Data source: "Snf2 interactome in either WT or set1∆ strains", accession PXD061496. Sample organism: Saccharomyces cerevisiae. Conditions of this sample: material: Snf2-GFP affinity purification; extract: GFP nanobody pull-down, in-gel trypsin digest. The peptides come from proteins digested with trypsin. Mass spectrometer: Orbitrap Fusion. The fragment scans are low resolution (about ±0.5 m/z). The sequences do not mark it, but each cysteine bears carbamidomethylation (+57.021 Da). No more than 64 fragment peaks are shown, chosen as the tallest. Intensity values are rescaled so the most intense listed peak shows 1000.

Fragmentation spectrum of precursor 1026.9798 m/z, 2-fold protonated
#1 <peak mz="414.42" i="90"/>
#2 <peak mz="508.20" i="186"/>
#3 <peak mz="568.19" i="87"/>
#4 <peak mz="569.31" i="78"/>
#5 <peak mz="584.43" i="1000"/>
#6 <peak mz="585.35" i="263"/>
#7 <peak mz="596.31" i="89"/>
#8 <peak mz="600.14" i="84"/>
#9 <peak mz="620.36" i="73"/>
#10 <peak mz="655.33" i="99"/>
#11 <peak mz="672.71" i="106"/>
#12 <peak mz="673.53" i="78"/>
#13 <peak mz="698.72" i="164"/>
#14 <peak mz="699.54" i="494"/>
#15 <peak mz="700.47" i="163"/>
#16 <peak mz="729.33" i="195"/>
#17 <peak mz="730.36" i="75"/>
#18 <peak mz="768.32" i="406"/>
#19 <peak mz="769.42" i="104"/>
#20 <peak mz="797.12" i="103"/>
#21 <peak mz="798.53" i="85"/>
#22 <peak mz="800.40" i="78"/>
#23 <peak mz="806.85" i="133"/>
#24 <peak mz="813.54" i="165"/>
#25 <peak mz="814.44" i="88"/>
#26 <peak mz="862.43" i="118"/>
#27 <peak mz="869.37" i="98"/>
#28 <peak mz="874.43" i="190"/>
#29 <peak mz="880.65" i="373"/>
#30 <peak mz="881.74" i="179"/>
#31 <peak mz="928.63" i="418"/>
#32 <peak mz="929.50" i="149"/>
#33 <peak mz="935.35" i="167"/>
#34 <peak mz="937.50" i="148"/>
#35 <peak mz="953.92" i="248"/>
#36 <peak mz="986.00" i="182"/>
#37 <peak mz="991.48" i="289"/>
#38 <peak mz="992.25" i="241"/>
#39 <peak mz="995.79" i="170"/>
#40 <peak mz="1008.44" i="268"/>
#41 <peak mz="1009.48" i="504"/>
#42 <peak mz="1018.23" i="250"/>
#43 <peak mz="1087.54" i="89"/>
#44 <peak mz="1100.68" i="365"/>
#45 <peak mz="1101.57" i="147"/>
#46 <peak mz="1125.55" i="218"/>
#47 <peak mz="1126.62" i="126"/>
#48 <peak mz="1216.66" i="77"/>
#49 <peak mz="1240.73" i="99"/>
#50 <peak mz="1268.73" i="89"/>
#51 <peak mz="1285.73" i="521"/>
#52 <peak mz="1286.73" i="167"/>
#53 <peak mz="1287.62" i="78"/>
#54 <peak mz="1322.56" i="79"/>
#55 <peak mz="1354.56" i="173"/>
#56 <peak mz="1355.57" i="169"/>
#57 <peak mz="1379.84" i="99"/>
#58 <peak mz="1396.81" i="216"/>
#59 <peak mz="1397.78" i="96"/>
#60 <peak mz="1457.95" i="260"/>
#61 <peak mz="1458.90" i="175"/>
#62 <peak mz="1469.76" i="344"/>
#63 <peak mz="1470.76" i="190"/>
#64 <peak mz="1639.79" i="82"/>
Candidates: {"FLYGDGN[+0.9840]GKGDNDN[+0.9840]GLGPLK": 0.85, "none of these": 0.15}
Molecular formula: C89H133N23O33; Mass error: +0.7 ppm; Source protein: SWI/SNF complex subunit SWI3 (SWI3, P32591); Protein positions: 574-593; Taxon: Saccharomyces cerevisiae
Assignments:
#1 <peak mz="414.42" i="90"/> y4
#2 <peak mz="508.20" i="186"/> unassigned
#3 <peak mz="568.19" i="87"/> unassigned
#4 <peak mz="569.31" i="78"/> unassigned
#5 <peak mz="584.43" i="1000"/> y6
#6 <peak mz="585.35" i="263"/> y6 iso1
#7 <peak mz="596.31" i="89"/> b5
#8 <peak mz="600.14" i="84"/> unassigned
#9 <peak mz="620.36" i="73"/> b12^2
#10 <peak mz="655.33" i="99"/> unassigned
#11 <peak mz="672.71" i="106"/> unassigned
#12 <peak mz="673.53" i="78"/> unassigned
#13 <peak mz="698.72" i="164"/> unassigned
#14 <peak mz="699.54" i="494"/> y7
#15 <peak mz="700.47" i="163"/> y7 iso1
#16 <peak mz="729.33" i="195"/> unassigned
#17 <peak mz="730.36" i="75"/> unassigned
#18 <peak mz="768.32" i="406"/> b7
#19 <peak mz="769.42" i="104"/> b7 iso1
#20 <peak mz="797.12" i="103"/> unassigned
#21 <peak mz="798.53" i="85"/> unassigned
#22 <peak mz="800.40" i="78"/> unassigned
#23 <peak mz="806.85" i="133"/> unassigned
#24 <peak mz="813.54" i="165"/> unassigned
#25 <peak mz="814.44" i="88"/> unassigned
#26 <peak mz="862.43" i="118"/> unassigned
#27 <peak mz="869.37" i="98"/> unassigned
#28 <peak mz="874.43" i="190"/> unassigned
#29 <peak mz="880.65" i="373"/> unassigned
#30 <peak mz="881.74" i="179"/> unassigned
#31 <peak mz="928.63" i="418"/> y9
#32 <peak mz="929.50" i="149"/> y9 iso1
#33 <peak mz="935.35" i="167"/> unassigned
#34 <peak mz="937.50" i="148"/> unassigned
#35 <peak mz="953.92" i="248"/> unassigned
#36 <peak mz="986.00" i="182"/> unassigned
#37 <peak mz="991.48" i="289"/> unassigned
#38 <peak mz="992.25" i="241"/> unassigned
#39 <peak mz="995.79" i="170"/> unassigned
#40 <peak mz="1008.44" i="268"/> unassigned
#41 <peak mz="1009.48" i="504"/> unassigned
#42 <peak mz="1018.23" i="250"/> prec-H2O^2
#43 <peak mz="1087.54" i="89"/> unassigned
#44 <peak mz="1100.68" i="365"/> y11
#45 <peak mz="1101.57" i="147"/> y11 iso1
#46 <peak mz="1125.55" i="218"/> b11
#47 <peak mz="1126.62" i="126"/> b11 iso1
#48 <peak mz="1216.66" i="77"/> unassigned
#49 <peak mz="1240.73" i="99"/> unassigned
#50 <peak mz="1268.73" i="89"/> y13-NH3
#51 <peak mz="1285.73" i="521"/> y13
#52 <peak mz="1286.73" i="167"/> y13 iso1
#53 <peak mz="1287.62" i="78"/> unassigned
#54 <peak mz="1322.56" i="79"/> unassigned
#55 <peak mz="1354.56" i="173"/> b13
#56 <peak mz="1355.57" i="169"/> b13 iso1
#57 <peak mz="1379.84" i="99"/> unassigned
#58 <peak mz="1396.81" i="216"/> unassigned
#59 <peak mz="1397.78" i="96"/> unassigned
#60 <peak mz="1457.95" i="260"/> y15
#61 <peak mz="1458.90" i="175"/> y15 iso1
#62 <peak mz="1469.76" i="344"/> b14
#63 <peak mz="1470.76" i="190"/> b14 iso1
#64 <peak mz="1639.79" i="82"/> b16